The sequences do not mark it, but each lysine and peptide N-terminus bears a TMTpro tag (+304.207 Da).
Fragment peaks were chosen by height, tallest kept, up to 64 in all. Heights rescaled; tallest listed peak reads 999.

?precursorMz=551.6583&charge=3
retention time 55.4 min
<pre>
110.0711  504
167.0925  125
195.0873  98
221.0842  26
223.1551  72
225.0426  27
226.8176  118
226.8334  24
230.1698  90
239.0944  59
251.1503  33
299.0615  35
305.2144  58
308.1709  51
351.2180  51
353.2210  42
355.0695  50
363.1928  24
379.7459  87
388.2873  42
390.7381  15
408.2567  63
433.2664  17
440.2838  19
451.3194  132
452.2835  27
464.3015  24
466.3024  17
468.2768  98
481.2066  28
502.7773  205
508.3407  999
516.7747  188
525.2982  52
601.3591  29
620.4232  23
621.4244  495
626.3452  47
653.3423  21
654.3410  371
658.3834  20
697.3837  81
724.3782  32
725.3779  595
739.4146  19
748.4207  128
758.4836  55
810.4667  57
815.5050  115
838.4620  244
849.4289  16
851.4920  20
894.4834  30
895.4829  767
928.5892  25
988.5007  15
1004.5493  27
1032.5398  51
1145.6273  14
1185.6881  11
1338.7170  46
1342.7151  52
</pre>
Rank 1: EQYVAHLGK
How sure: low, 45%
Next best: EQYVAHGLK [very low, 30%]
Two adjacent residues could be the other way round.
Measured neutral mass: 1651.953 Da
Fragment matches, taking the likeliest candidate:
* 508.3407 = y2+
* 895.4829 = b5+
* 725.3779 = b3+
* 110.0711 = H immonium
* 621.4244 = y3+
* 516.7747 = b6++
* 451.3194 = y1+
* 379.7459 = y4++
* 697.3837 = a3+
* 223.1551 = int. HL-CO
* 305.2144 = intact tag
* 758.4836 = y4+
* 1032.5398 = b6+
* 308.1709 = int. VAH
* 251.1503 = int. HL
* 1004.5493 = a6+
* 928.5892 = y6+
* 1145.6273 = b7+

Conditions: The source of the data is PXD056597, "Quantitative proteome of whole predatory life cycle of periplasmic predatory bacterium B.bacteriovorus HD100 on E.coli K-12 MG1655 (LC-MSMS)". The analysed material came from Bdellovibrio bacteriovorus HD100. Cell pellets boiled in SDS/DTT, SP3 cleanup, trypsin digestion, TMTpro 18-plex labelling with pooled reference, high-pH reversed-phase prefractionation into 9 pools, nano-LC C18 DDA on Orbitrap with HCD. Experimental condition: strain: HD100 and K-12 MG1655; material: cell pellet; genotype: wild type; medium: Ca/HEPES buffer. The sample was digested using trypsin. Measurements were performed with Orbitrap Fusion Lumos as the instrument.